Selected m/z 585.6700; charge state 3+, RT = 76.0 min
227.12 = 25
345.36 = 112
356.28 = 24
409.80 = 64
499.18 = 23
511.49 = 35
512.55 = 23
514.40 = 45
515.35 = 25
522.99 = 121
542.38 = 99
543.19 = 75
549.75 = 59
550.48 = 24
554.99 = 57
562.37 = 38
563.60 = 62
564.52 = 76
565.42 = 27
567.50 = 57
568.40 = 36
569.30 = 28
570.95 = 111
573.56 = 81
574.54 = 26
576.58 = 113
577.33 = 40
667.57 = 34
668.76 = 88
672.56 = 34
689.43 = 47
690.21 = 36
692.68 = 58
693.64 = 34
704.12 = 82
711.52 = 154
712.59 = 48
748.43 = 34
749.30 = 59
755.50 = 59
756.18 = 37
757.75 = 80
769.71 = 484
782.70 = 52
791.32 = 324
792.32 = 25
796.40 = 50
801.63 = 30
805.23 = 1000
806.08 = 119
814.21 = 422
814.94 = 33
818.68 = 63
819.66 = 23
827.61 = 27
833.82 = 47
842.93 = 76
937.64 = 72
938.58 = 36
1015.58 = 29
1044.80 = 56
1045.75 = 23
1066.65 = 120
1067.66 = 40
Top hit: AGLIRVTPEELRAMAK (99%)
Calculated mass: 1753.9873 Da
Error: +0.5 ppm
Bonds covered: 12 of 15
Precursor neutral mass: 1753.988 Da
Explained peaks: 345.36 y6++, 511.49 b5, 522.99 y9++, 573.56 y10++, 576.58 y5, 668.76 b12++, 689.43 y6, 704.12 b13++, 711.52 b7, 712.59 b7 13C, 757.75 y13++, 769.71 b14++, 805.23 b15++, 814.21 y14++, 818.68 y7, 819.66 y7 13C, 937.64 b9, 938.58 b9 13C, 1066.65 b10, 1067.66 b10 13C

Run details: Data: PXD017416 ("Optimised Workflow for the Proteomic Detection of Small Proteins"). Sample from Bacillus subtilis subsp. subtilis str. 168. The sample: strain: 168 trp+; material: cells; extract: Lys-C digest; method: LTQ Orbitrap Elite, CID. For these spectra the fragmentation method was CID. Low-resolution MS/MS; allow 0.5 m/z on fragment masses.